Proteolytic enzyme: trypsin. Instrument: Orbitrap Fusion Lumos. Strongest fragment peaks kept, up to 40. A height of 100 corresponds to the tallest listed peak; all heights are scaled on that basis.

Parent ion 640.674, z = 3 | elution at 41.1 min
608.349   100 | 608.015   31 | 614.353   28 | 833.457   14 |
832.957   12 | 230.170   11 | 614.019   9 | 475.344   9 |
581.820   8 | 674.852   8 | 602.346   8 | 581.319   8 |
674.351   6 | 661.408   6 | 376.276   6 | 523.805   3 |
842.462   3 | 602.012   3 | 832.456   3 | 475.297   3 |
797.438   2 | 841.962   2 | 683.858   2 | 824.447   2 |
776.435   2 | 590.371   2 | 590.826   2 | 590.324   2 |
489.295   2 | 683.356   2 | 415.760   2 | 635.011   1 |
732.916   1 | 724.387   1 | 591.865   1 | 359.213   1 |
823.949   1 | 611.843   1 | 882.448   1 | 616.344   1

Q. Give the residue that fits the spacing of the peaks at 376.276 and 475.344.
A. Delta = 99.068; match: valine (V) (residue mass 99.068).

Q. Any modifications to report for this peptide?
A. Yes, specifically a TMT 6/10/11-plex tag on the N-terminus, a TMT 6/10/11-plex tag on K2, phosphorylation on S6 and a TMT 6/10/11-plex tag on K11.

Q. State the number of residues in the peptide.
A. Its length is 11 residues.

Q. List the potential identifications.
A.
1. (+229.16)-EK(+229.16)GGFS(+79.97)DADVK(+229.16) | 0.99

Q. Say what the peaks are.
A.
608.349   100 ? | 608.015   31 parent-H3PO4³⁺ | 614.353   28 ? | 833.457   14 ? |
832.957   12 ? | 230.170   11 tag ion | 614.019   9 ? | 475.344   9 y2 |
581.820   8 b7-H3PO4²⁺ 13C | 674.852   8 b9-H3PO4²⁺ 13C | 602.346   8 ? | 581.319   8 b7-H3PO4²⁺ |
674.351   6 b9-H3PO4²⁺ | 661.408   6 y4 | 376.276   6 y1 | 523.805   3 b6-H3PO4²⁺ |
842.462   3 ? | 602.012   3 ? | 832.456   3 ? | 475.297   3 ? |
797.438   2 ? | 841.962   2 ? | 683.858   2 ? | 824.447   2 ? |
776.435   2 y5 | 590.371   2 y3 | 590.826   2 ? | 590.324   2 ? |
489.295   2 b5²⁺ | 683.356   2 ? | 415.760   2 b4²⁺ | 635.011   1 ? |
732.916   1 ? | 724.387   1 ? | 591.865   1 ? | 359.213   1 b1 |
823.949   1 ? | 611.843   1 ? | 882.448   1 ? | 616.344   1 ?